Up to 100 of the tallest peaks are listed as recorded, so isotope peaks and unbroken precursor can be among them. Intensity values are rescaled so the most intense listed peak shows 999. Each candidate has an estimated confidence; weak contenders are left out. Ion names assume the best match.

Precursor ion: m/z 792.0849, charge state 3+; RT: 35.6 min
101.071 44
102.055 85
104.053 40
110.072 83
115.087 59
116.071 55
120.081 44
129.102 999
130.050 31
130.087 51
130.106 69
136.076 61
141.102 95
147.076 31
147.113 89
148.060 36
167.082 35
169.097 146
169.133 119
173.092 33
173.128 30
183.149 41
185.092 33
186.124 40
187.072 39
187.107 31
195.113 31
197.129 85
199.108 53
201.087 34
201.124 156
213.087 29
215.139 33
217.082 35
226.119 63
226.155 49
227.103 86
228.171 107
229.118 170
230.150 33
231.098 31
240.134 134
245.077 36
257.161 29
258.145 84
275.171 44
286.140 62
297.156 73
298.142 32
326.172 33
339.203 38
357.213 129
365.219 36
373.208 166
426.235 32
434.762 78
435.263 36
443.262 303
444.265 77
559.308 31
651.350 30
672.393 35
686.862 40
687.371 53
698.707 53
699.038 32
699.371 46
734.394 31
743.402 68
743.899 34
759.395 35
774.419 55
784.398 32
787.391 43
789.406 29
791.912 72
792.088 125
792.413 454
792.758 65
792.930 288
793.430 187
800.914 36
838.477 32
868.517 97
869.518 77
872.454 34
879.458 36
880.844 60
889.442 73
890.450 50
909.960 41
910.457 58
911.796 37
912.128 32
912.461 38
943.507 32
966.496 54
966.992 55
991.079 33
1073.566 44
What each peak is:
y1 +K 147.113
y2 +Q 275.171
y4 +PA 443.262
y7 +SMI 774.419
y8 +D 889.442
y10 +AI 1073.566
b2 +VE 229.118
b12 2+ 686.862
b13 2+ +I 743.402
b14 2+ +D 800.914
b16 2+ +SM 909.960
b17 2+ +I 966.496
y1-H2O 129.102
y1-NH3 130.087
y2-H2O 257.161
y2-NH3 258.145
y4-NH3 426.235
b13-H2O 2+ 734.394
a2 201.124
precursor 3+ 792.088
internal-PAQ 297.156
imm(Q) 101.071
imm(E) 102.055
imm(M) 104.053
y1-H2O M+1 130.106
y4 M+1 444.265
b13 2+ M+1 743.899
y8 M+1 890.450
b16 2+ M+1 910.457
b17 2+ M+1 966.992
Leading candidate: VEMEKKLEKGEAIDSMIPAQK (99%)
Calculated monoisotopic mass: 2373.2284 Da; Error: +1.9 ppm; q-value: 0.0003; Source protein: creatine kinase (C7ASM1); Protein positions: 361-381

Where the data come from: The analysed material came from Siniperca chuatsi. The study profiles the peptidome of Chouguiyu, a traditional fermented mandarin fish, after 0, 4 and 8 days of fermentation, with three samples per time point. It aims to identify ACE inhibitory peptides, their precursor proteins, and the microbes whose proteases may form them. The sample: material: fermented fish (Chouguiyu); treatment: spontaneous fermentation; time: 8 days fermentation; extract: peptide extract (0.01 M HCl, ethanol deproteinised). The peptides under study were measured in the absence of a protease digestion step. Setup: Q Exactive HF, HCD.